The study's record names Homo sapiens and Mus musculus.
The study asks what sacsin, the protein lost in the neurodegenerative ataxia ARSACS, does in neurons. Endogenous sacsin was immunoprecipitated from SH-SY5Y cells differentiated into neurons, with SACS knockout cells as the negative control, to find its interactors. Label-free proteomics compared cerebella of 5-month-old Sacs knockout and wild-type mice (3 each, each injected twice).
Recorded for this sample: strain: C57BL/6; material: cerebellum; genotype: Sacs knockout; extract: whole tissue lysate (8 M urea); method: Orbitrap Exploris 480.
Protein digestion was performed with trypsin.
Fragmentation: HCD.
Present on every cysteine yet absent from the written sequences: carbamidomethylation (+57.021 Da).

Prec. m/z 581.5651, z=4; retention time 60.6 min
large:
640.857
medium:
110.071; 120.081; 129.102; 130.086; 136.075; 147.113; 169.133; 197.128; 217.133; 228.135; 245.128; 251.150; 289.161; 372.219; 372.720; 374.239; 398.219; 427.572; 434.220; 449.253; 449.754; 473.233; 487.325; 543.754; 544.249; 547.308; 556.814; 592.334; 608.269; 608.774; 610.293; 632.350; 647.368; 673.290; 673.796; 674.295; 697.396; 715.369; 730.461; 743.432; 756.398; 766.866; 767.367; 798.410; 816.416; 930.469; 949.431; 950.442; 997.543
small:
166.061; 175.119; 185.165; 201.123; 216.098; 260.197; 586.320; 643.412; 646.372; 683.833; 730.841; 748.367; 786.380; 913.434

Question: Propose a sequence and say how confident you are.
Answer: PFVELETNLPASRIPAGLENR
Match confidence: high

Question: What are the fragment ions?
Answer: 640.86 is y12++, 427.57 is y12+++, 120.08 is imm(F), 592.33 is y11++, 715.37 is b6, 245.13 is b2, 473.23 is b4, 217.13 is a2, 930.47 is b8, 632.35 is y12-NH3++, 289.16 is y2, 556.81 is y10++, 798.41 is b7-H2O, 816.42 is b7, 756.40 is y7, 697.40 is y13++, 175.12 is y1, 586.32 is b5, 913.43 is b8-NH3